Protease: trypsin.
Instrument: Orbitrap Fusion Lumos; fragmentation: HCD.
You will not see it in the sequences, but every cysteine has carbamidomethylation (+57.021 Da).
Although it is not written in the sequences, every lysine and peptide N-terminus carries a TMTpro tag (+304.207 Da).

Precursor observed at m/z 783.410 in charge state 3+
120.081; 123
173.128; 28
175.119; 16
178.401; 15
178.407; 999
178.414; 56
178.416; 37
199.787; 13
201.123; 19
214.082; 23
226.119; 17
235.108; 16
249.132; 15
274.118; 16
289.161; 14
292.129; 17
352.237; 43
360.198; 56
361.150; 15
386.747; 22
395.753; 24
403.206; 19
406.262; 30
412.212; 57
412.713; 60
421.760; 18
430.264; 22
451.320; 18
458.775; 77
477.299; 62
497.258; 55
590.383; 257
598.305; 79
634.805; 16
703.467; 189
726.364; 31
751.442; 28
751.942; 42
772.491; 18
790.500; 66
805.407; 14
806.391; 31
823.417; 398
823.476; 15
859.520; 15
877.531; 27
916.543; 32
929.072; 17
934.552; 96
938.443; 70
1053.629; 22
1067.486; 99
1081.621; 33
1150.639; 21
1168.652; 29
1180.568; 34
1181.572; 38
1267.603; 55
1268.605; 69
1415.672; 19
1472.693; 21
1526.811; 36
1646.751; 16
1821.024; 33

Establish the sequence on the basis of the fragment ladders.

The precursor, m/z 783.410 with charge state 3+, has neutral mass 2347.208 Da.

y ions read from the C-terminal end; the starting point is water plus a proton (19.018):
y1 175.119: +156.101 = R
y2 289.161: +114.042 = N
y3 360.198: +71.037 = A
y4 497.258: +137.060 = H
y5 598.305: +101.047 = T
y6 726.364: +128.059 = Q
y7 823.417: +97.053 = P
y8 938.443: +115.026 = D
y9 1067.486: +129.043 = E
y10 1180.568: +113.082 = L/I
y11 1267.603: +87.035 = S
How far from the last y ion to MH+? 1080.61 = a stretch of undetermined residues

Beginning at a proton (1.007), read the b ions from the N-terminus:
b1 406.262: +405.255 = T with the terminal +304.21
b2 477.299: +71.037 = A
b3 590.383: +113.084 = L/I
b4 703.467: +113.084 = L/I
b5 790.500: +87.033 = S
b6 877.531: +87.031 = S
b7 934.552: +57.021 = G
b8 1081.621: +147.069 = F
b9 1168.652: +87.031 = S

This spectrum was matched to TALLSSGFSLEDPQTHANR, which has a computed mass of 2347.209 Da. Caveat: nothing in these steps tells L from I.

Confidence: 0.99
Annotated peaks: F immonium = 120.081, LS-CO internal = 173.128, y1 = 175.119, LS internal = 201.123, PQ internal = 226.119, FS internal = 235.108, y4++ = 249.132, SGF-H2O internal = 274.118, y2 = 289.161, SGF internal = 292.129, y3 = 360.198, y7-H2O++ = 403.206, b1 = 406.262, y7++ = 412.212, y7++ isotope = 412.713, b2 = 477.299, y4 = 497.258, b3 = 590.383, y5 = 598.305, b4 = 703.467, y6 = 726.364, b5-H2O = 772.491, b5 = 790.500, y7-H2O = 805.407, y7-NH3 = 806.391, y7 = 823.417, b6-H2O = 859.520, b6 = 877.531, b7-H2O = 916.543, b7 = 934.552, y8 = 938.443, a8 = 1053.629, y9 = 1067.486, b8 = 1081.621, b9-H2O = 1150.639, b9 = 1168.652, y10 = 1180.568, y10 isotope = 1181.572, y11 = 1267.603, y11 isotope = 1268.605